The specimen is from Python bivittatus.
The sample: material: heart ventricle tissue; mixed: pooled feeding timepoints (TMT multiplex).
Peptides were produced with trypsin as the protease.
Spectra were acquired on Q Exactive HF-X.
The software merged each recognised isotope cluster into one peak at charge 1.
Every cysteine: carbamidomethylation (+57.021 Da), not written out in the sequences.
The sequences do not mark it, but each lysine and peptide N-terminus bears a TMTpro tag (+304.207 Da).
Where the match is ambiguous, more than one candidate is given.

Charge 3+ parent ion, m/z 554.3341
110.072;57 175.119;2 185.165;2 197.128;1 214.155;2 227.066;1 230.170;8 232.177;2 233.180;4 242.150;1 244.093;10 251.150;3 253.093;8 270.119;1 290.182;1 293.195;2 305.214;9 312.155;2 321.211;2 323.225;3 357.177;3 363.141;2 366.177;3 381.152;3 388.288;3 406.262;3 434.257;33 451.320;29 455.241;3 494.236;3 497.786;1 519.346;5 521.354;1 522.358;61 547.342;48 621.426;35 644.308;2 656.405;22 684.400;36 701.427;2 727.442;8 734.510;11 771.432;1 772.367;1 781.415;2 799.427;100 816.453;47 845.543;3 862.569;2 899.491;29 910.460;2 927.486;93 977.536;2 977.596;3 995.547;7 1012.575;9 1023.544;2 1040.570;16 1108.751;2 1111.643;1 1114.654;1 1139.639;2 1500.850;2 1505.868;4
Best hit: ELHDQLVAK
Reliability: 99%
Calculated monoisotopic mass: 1659.9805 Da
Mass error: -0.0 ppm
Share of listed intensity explained: 85%
Cleavages seen: 8 of 8
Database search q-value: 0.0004
Protein: Carnitine O-palmitoyltransferase 2, mitochondrial (CPT2, A0A9F2N695)
Residues: 99-107
Taxon: Python bivittatus
Observed mass: 1659.980 Da
Order not fixed by the main ion series: none
Fragment assignments:
* 110.07 = imm(H)
* 214.16 = int. QL-CO
* 242.15 = int. QL
* 244.09 = int. DQ
* 251.15 = int. LH
* 253.09 = int. HD
* 305.21 = cleaved tag
* 357.18 = int. DQL
* 366.18 = int. LHD
* 381.15 = int. HDQ
* 406.26 = a1
* 434.26 = b1
* 451.32 = y1
* 455.24 = b5-H2O²⁺
* 494.24 = int. LHDQ
* 519.35 = a2
* 522.36 = y2
* 547.34 = b2
* 621.43 = y3
* 656.41 = a3
* 684.40 = b3
* 734.51 = y4
* 771.43 = a4
* 781.42 = b4-H2O
* 799.43 = b4
* 845.54 = y5-NH3
* 862.57 = y5
* 899.49 = a5
* 910.46 = b5-NH3
* 927.49 = b5
* 977.60 = y6
* 1012.58 = a6
* 1023.54 = b6-NH3
* 1040.57 = b6
* 1111.64 = a7
* 1114.65 = y7
* 1139.64 = b7